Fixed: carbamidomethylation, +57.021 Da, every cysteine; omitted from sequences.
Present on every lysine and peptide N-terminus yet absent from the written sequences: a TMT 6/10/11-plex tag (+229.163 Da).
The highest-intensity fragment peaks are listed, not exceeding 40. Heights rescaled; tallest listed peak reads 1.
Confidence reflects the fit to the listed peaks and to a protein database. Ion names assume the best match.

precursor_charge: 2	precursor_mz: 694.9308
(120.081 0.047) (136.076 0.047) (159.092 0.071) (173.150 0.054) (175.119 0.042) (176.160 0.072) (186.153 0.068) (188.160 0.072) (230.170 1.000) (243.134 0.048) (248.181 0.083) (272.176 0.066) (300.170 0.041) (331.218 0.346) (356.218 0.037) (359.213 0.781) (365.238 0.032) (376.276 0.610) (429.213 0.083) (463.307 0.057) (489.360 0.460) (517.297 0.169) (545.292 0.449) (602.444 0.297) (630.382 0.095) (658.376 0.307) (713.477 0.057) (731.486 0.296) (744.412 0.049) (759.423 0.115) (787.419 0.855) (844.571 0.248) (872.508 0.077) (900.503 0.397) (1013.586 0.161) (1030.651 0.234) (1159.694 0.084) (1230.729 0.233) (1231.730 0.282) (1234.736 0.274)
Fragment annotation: 376.276: y1, 489.360: y2, 602.444: y3, 731.486: y4, 844.571: y5, 1030.651: y6, 359.213: b1, 545.292: b2, 658.376: b3, 787.419: b4, 900.503: b5, 1013.586: b6, 713.477: y4-H2O, 331.218: a1, 517.297: a2, 630.382: a3, 759.423: a4, 872.508: a5, 243.134: internal-LE, 272.176: internal-WL-CO, 300.170: internal-WL, 356.218: internal-LEI, 429.213: internal-WLE, 159.092: imm W, 230.170: whole tag
Match: EWLEILK
Est. probability: 50%
Other possibilities: EWIEILK (50%)

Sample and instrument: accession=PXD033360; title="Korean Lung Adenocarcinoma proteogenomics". Taxonomy: Homo sapiens. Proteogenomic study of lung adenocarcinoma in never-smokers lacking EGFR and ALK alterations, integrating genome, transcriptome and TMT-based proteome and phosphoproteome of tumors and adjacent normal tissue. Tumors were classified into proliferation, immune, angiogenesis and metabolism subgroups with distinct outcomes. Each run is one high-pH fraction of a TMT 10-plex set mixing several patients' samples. The sample: material: lung tissue; clinical group: never-smoker lung adenocarcinoma without EGFR or ALK alteration; extract: tryptic peptides, high-pH reversed-phase fraction, global proteome; fraction: 13. Protease: trypsin. Data were collected with HCD fragmentation on Q Exactive.